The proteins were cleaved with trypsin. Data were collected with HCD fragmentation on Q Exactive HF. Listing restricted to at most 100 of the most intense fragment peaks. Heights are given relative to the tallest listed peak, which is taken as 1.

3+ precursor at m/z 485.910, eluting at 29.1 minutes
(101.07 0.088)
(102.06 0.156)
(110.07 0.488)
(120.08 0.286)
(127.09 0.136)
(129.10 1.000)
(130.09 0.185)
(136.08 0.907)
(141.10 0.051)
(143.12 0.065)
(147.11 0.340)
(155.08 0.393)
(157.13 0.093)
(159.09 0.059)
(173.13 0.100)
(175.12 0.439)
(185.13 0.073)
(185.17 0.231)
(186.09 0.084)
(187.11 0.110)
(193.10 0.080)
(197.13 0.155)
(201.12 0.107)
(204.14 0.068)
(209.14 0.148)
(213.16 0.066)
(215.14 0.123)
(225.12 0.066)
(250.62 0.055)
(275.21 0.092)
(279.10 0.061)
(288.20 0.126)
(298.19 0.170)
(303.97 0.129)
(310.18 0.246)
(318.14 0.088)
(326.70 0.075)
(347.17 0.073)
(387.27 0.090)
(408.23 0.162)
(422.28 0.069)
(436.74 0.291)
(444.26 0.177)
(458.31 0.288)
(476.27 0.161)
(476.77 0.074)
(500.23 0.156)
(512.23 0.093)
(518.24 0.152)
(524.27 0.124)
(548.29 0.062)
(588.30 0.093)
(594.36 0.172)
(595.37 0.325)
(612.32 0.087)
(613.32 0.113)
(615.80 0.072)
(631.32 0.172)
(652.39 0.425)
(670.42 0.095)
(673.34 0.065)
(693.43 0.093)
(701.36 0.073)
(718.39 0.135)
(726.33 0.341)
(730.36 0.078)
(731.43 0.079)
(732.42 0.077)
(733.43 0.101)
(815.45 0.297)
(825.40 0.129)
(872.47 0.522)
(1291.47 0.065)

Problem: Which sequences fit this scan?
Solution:
- KC(cam)QTLVSDVDYK	99%

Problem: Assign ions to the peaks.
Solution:
101.07 imm. Q
129.10 y1-H2O
130.09 y1-NH3
136.08 imm. Y
147.11 y1
250.62 b4-H2O++
310.18 y2
500.23 b4-H2O
518.24 b4
524.27 y4
631.32 b5
726.33 y6
825.40 y7